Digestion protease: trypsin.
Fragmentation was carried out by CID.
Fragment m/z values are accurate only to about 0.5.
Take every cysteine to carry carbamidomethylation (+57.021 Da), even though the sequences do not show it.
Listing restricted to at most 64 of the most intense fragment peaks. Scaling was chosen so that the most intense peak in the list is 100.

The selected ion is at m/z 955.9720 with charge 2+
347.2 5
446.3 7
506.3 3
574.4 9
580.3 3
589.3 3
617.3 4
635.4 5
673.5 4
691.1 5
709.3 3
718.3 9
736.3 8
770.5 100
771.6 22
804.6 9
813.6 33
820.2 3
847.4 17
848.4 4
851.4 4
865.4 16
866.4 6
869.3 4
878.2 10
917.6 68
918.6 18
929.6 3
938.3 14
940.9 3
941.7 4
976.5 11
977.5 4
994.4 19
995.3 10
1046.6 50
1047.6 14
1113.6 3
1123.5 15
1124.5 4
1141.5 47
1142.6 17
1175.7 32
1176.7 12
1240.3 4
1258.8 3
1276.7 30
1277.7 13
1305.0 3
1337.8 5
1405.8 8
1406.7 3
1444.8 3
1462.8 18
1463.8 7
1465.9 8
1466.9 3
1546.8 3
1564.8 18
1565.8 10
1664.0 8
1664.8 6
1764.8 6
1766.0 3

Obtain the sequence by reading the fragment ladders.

Given a precursor m/z of 955.9720 and a charge of 2+, the neutral mass equals 1909.929 Da.

y ions in order from the C-terminus, measured from water plus a proton (19.018):
y 347.2: +328.2 = an unread stretch
y 446.3: +99.1 = V
y 574.4: +128.1 = K/Q
y 673.5: +99.1 = V
y 770.5: +97.0 = P
y 917.6: +147.1 = F
y 1046.6: +129.0 = E
y 1175.7: +129.1 = E
y 1276.7: +101.0 = T
y 1405.8: +129.1 = E
y 1462.8: +57.0 = G
From the last y ion up to MH+: 448.1 = an unread stretch

b ions read from the N-terminal end; the starting point is a proton (1.007):
b 506.3: +505.3 = an unread stretch
b 635.4: +129.1 = E
b 736.3: +100.9 = T
b 865.4: +129.1 = E
b 994.4: +129.0 = E
b 1141.5: +147.1 = F
b 1337.8: +196.3 = a mass that would fit P + V
b 1465.9: +128.1 = K/Q
b 1564.8: +98.9 = V
b 1664.0: +99.2 = V
b 1764.8: +100.8 = T
Between the last b ion and the whole peptide (MH+ - H2O): 128.1 = K/Q

So far the sequence reads <gap 448.1>GETEEFPV(K/Q)VVT(K/Q), with masses in place of the unread parts.

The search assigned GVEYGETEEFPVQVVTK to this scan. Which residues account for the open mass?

GVEY weighs 448.196, for the gap of 448.1.
Calculated mass 1909.931 Da; observed 1909.929 Da.

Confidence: 99%
Marked peaks: 347.2 y3, 446.3 y4, 574.4 y5, 673.5 y6, 770.5 y7, 917.6 y8, 1046.6 y9, 1175.7 y10, 1276.7 y11, 1405.8 y12, 1462.8 y13, 813.6 y14(2+), 878.2 y15(2+), 506.3 b5, 635.4 b6, 736.3 b7, 865.4 b8, 994.4 b9, 1141.5 b10, 1337.8 b12, 1465.9 b13, 1564.8 b14, 1664.0 b15, 1764.8 b16, 1258.8 y11-18, 1444.8 y13-18, 804.6 y14-18(2+), 617.3 b6-18, 718.3 b7-18, 847.4 b8-18, 976.5 b9-18, 1123.5 b10-18, 1546.8 b14-18, 1113.6 a10, 771.6 y7 iso1, 866.4 b8 iso1, 918.6 y8 iso1, 977.5 b9-18 iso1, 995.3 b9 iso1, 1047.6 y9 iso1, 1124.5 b10-18 iso1, 1142.6 b10 iso1, 1176.7 y10 iso1, 1277.7 y11 iso1, 1406.7 y12 iso1, 1463.8 y13 iso1, 1466.9 b13 iso1, 1565.8 b14 iso1, 1766.0 b16 iso1